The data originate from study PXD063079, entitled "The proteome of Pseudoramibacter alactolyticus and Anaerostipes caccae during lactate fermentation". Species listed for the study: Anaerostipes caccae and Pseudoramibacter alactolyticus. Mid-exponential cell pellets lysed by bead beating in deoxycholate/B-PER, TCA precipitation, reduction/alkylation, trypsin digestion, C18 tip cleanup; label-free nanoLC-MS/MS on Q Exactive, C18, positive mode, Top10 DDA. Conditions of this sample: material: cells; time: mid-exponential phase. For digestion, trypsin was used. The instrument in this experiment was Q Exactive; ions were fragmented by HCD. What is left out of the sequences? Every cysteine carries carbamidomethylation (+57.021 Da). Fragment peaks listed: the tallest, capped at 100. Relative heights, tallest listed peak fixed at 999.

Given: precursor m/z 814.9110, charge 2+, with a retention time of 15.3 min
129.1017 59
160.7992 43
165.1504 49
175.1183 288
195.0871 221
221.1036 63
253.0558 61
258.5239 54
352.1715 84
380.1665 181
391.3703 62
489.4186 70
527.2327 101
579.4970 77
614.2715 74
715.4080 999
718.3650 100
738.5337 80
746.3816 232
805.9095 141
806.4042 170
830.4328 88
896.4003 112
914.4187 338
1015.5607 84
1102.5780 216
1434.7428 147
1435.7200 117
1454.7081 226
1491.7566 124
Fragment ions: {"y1": 175.1183, "y6": 715.4080, "y7": 830.4328, "y9": 1015.5607, "y10": 1102.5780, "y14": 1434.7428, "y15": 1491.7566, "y15++": 746.3816, "b2": 195.0871, "b5": 380.1665, "b6": 527.2327, "b7": 614.2715, "b10": 914.4187, "b15": 1454.7081, "b10-H2O": 896.4003, "a5": 352.1715, "prec-H2O++": 805.9095, "prec-NH3++": 806.4042}
Shortlist: {"HGGGAFSGKDPTKVDR": 0.99}
PTMs: none | Chemical formula: C69H109N23O23 | Error: +0.5 ppm | Share of listed intensity explained: 82% | Bonds covered: 8 of 15 | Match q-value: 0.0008 | Taxon: Pseudoramibacter alactolyticus | Neutral mass: 1627.807 Da | Order not fixed by the main ion series: G3-A5, G8-K9, P11-D15